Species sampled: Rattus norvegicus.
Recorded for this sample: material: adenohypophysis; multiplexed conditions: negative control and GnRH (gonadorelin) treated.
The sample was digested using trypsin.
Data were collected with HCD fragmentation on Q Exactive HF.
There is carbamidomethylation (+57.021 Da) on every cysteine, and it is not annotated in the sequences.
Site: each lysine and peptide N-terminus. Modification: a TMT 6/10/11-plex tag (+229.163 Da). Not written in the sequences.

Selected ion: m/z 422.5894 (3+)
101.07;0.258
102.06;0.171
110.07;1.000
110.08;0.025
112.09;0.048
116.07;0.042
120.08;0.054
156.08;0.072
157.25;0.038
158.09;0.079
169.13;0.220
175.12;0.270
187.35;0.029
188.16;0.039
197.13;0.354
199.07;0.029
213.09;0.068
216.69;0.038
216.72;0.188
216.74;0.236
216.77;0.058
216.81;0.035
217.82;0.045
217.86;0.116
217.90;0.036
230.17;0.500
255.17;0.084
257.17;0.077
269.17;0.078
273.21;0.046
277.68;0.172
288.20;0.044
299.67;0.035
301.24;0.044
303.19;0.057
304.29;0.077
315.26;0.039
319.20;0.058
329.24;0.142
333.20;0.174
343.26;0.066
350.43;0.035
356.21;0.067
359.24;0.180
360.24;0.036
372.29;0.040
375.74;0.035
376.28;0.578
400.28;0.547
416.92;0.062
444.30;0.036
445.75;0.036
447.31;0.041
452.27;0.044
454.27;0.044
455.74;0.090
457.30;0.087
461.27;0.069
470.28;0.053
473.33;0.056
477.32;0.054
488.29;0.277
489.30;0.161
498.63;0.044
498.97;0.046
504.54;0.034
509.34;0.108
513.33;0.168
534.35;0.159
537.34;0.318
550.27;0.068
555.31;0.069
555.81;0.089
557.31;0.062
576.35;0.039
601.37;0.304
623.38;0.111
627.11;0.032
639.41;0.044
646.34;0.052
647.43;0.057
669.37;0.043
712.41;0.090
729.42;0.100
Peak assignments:
* 101.07 = Q immonium
* 110.07 = H immonium
* 112.09 = R-17 immonium
* 158.09 = y1-17
* 175.12 = y1
* 230.17 = whole tag
* 269.17 = b3^2
* 288.20 = y2
* 301.24 = a1
* 329.24 = b1
* 333.20 = b4^2
* 359.24 = y3
* 372.29 = a2
* 400.28 = b2
* 416.92 = precursor-17^3
* 445.75 = b6-17^2
* 454.27 = b6^2
* 488.29 = y4
* 509.34 = a3
* 537.34 = b3
* 601.37 = y5
* 712.41 = y6-17
* 729.42 = y6
Ranking: {"VAHQLQ[+0.9840]ALR": "99%"}
Chemical formula: C53[13C]4H97N16[15N]O15 | Theoretical neutral mass: 1264.7455 Da | Mass error: +0.7 ppm | Matched intensity: 48% | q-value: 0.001 | Protein match: Chromogranin-A (Chga, P10354) | Protein positions: 456-464 | Observed mass: 1264.746 Da | Residues whose order the peaks leave open: none